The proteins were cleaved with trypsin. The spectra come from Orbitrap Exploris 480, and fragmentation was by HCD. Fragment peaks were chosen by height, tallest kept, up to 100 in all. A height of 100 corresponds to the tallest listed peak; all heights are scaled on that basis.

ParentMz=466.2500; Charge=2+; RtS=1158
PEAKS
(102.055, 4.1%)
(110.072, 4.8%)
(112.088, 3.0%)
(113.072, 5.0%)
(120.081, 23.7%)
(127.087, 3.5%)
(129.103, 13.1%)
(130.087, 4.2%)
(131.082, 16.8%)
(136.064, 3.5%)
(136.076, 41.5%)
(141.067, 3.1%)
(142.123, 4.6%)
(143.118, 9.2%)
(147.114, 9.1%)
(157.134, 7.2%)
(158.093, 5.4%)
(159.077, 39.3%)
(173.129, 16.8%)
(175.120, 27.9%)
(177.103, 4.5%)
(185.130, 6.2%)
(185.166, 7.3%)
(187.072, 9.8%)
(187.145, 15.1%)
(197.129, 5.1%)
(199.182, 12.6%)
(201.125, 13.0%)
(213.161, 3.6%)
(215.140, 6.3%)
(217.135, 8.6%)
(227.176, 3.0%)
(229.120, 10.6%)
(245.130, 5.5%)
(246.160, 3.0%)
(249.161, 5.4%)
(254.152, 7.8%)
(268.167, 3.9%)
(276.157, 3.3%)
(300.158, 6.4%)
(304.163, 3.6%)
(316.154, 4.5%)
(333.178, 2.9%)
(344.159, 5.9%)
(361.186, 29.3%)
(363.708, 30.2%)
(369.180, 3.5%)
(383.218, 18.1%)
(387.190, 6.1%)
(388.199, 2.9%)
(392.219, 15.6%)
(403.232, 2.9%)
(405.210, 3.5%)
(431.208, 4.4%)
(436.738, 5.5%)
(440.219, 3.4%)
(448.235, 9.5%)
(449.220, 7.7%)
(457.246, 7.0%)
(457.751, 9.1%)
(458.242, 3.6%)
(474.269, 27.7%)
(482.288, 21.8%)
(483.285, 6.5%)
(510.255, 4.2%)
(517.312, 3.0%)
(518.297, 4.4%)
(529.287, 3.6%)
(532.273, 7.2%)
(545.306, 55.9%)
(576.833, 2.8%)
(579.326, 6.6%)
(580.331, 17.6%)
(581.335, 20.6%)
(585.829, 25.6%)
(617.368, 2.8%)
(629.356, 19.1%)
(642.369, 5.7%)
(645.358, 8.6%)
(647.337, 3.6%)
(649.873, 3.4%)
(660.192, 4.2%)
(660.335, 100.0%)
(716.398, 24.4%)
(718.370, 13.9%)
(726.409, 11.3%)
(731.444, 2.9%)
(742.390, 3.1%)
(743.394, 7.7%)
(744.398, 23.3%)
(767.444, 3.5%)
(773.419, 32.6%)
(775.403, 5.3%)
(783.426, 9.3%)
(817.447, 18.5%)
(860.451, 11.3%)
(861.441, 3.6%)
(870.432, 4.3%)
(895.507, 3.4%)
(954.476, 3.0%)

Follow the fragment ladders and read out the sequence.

Charge 2+ and m/z 466.2500 put the neutral mass of the precursor at 930.485 Da.

With water plus a proton (19.018) as the starting point, the y ladder from the C-terminus reads:
y1 175.120: +156.102 = R
y2 304.163: +129.043 = E
y3 361.186: +57.023 = G
y4 474.269: +113.083 = L/I
y5 545.306: +71.037 = A
y6 660.335: +115.029 = D
y7 773.419: +113.084 = L/I
y8 860.451: +87.032 = S
MH+ minus the last y ion: 71.04 = A

In the b series, reading runs from the N-terminus and begins at a proton (1.007):
b2 159.077: +158.070 = possibly A + S, or G + T (order not shown)
b4 387.190: +228.113 = possibly D + L/I, or E + V, or M + P (order not shown)

The sequence assigned to this spectrum is ASLDALGER, and its computed mass is 930.477 Da. The steps do not tell L from I, so the letters chosen there are not shown by the ladders.

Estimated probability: 0.99
Assigned peaks: 175.12 y1 +R; 304.16 y2 +E; 361.19 y3 +G; 474.27 y4 +L; 545.31 y5 +A; 660.34 y6 +D; 773.42 y7 +L; 860.45 y8 +S; 159.08 b2 +AS; 387.19 b4 +LD; 158.09 y1-NH3; 344.16 y3-NH3; 141.07 b2-H2O; 254.15 b3-H2O; 369.18 b4-H2O; 440.22 b5-H2O; 131.08 a2; 457.25 precursor-H2O 2+; 300.16 internal-LDA; 316.15 internal-SLD; 102.06 Imm-E; 112.09 Imm-R-NH3
Likely also present: FGPFVHAR, charge 2, m/z 465.75; its peaks: 383.22 y3; 449.22 b4; 482.29 y4; 629.36 y5; 726.41 y6; 783.43 y7